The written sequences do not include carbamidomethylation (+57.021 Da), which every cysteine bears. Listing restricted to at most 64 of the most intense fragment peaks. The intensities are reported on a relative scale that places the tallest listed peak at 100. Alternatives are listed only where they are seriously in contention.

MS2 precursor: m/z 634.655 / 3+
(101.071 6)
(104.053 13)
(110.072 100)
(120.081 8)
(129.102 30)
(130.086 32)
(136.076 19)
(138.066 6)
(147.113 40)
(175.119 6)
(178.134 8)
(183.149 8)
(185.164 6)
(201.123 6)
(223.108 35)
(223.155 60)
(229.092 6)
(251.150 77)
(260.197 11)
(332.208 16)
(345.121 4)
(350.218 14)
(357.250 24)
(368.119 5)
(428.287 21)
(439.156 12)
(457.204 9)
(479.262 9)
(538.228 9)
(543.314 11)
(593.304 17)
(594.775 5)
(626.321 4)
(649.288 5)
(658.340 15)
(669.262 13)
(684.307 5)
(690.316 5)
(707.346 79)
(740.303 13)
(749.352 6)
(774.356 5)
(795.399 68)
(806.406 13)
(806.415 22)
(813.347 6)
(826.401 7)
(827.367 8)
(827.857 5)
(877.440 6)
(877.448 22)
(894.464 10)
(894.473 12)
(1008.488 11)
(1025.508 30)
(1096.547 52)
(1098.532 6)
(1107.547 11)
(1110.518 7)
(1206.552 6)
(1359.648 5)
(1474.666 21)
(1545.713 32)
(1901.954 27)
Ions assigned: 147.113 (y1), 260.197 (y2), 357.250 (y3), 428.287 (y4), 543.314 (y5), 658.340 (y6), 795.399 (y7), 894.464 (y8), 1025.508 (y9), 1096.547 (y10), 826.401 (y15²⁺), 251.150 (b2), 350.218 (b3), 479.262 (b4), 593.304 (b5), 707.346 (b6), 806.415 (b7), 877.448 (b8), 1008.488 (b9), 1107.547 (b10), 1359.648 (b12), 1474.666 (b13), 1545.713 (b14), 129.102 (y1-H2O), 130.086 (y1-NH3), 877.440 (y8-NH3), 332.208 (b3-H2O), 690.316 (b6-NH3), 223.155 (a2), 1901.954 (precursor), 229.092 (int(NN)), 368.119 (int(HDD)), 439.156 (int(HDDA)), 457.204 (int(VENN)), 104.053 (immonium M), 110.072 (immonium H)
What it could be:
  HLVENNVAMVHDDAPLK - 99%
Modified residues: none
Calculated mass: 1900.9465 Da
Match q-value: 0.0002
Residues whose order the peaks leave open: H1-L2

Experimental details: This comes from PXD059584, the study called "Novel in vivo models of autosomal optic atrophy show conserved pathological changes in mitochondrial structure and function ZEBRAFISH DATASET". Sampled organism(s): Danio rerio. Sample details: material: larval heads. Proteins were subjected to digestion with trypsin. The spectra were recorded on Q Exactive. Processing: isotope clusters collapsed and converted to charge 1; other peaks left as measured.